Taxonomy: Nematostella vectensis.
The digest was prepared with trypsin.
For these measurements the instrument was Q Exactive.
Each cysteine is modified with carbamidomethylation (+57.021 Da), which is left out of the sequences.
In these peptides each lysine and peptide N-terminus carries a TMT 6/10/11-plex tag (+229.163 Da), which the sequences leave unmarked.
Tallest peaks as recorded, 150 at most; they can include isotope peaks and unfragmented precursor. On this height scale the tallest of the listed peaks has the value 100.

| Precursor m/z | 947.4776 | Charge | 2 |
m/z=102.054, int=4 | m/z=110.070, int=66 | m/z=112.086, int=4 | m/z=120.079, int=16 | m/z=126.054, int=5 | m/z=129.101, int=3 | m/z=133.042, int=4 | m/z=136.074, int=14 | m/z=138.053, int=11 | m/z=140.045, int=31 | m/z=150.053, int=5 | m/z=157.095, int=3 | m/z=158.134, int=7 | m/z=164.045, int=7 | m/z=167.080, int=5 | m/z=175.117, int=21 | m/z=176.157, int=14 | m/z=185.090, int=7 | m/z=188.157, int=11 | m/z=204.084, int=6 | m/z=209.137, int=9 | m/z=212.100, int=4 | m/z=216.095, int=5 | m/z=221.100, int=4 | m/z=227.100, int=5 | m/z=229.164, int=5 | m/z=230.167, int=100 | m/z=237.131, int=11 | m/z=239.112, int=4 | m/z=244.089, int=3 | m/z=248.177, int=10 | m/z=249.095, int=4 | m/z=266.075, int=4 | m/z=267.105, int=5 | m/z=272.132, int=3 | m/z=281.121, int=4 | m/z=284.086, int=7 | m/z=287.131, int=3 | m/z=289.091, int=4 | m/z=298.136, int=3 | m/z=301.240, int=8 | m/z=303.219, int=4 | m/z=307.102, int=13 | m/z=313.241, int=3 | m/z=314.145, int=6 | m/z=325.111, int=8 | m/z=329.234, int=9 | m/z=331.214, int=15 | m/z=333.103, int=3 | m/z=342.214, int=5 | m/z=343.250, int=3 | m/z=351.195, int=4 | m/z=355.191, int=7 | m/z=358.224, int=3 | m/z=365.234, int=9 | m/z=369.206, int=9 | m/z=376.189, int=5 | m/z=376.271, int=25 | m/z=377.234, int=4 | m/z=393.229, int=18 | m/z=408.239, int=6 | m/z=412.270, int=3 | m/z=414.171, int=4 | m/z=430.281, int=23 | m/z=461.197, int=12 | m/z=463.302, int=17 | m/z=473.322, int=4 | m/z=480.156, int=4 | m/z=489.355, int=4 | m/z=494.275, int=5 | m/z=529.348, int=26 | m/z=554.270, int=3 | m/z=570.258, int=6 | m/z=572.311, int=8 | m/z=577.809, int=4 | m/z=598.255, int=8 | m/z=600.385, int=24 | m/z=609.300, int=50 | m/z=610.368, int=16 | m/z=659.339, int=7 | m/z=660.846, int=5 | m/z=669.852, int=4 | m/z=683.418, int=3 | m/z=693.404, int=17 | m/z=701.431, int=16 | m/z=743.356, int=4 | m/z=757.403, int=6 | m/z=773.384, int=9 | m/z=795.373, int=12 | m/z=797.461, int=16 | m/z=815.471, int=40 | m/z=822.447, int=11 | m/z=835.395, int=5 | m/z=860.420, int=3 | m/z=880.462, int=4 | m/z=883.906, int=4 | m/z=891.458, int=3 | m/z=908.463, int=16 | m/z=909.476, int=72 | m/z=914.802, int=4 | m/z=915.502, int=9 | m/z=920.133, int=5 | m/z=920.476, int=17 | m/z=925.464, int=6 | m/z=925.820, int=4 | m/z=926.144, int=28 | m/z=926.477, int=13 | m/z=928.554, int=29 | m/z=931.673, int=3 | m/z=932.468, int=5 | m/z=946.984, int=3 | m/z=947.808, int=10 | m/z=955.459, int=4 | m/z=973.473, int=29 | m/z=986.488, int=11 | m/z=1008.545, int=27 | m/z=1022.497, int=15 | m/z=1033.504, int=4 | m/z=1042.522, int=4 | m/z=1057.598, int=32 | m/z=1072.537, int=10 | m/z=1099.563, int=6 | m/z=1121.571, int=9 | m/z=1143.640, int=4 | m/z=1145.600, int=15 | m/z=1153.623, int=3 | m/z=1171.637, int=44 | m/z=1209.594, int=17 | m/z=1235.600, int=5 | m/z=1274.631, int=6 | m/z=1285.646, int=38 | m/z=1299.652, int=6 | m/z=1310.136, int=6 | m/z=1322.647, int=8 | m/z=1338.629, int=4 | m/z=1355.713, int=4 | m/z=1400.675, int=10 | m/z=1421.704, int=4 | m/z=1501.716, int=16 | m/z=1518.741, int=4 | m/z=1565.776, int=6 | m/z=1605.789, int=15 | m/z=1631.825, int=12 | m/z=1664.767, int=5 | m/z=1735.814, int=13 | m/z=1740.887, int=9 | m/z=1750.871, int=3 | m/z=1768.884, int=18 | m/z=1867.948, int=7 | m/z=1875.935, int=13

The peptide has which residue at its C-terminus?
Arginine (R)

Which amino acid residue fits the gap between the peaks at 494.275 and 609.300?
Subtraction gives 115.025, which matches the residue mass of aspartate (D) (115.027).

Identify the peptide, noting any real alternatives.
YTDWLNVNSPVSNR
Reliability: secure

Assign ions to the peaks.
230.17 (tag ion); 609.30 (b3); 1285.65 (y11); 175.12 (y1); 393.23 (b1); 908.46 (b5); 1501.72 (y13); 1022.50 (b6); 1605.79 (b12); 136.07 (imm. Y); 795.37 (b4); 986.49 (y9); 1400.68 (y12); 365.23 (a1); 1121.57 (b7); 773.38 (y7); 1322.65 (b9); 572.31 (y5); 659.34 (y6); 1099.56 (y10); 494.28 (b2); 1235.60 (b8); 376.19 (y3); 112.09 (imm. R-NH3); 880.46 (a5); 272.13 (y2-NH3)

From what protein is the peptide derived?
Carboxylic ester hydrolase (NEMVEDRAFT_v1g209664, A7SBD9), residues 377 to 390.

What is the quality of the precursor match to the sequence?
Calculated m/z: 947.4865; error: -9.4 ppm.

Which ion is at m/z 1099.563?
Identity of m/z 1099.563: y10 - the last 10 residues (LNVNSPVSNR), charge 1+.

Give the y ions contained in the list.
y1, y3, y5, y6, y7, y9, y10, y11, y12 and y13.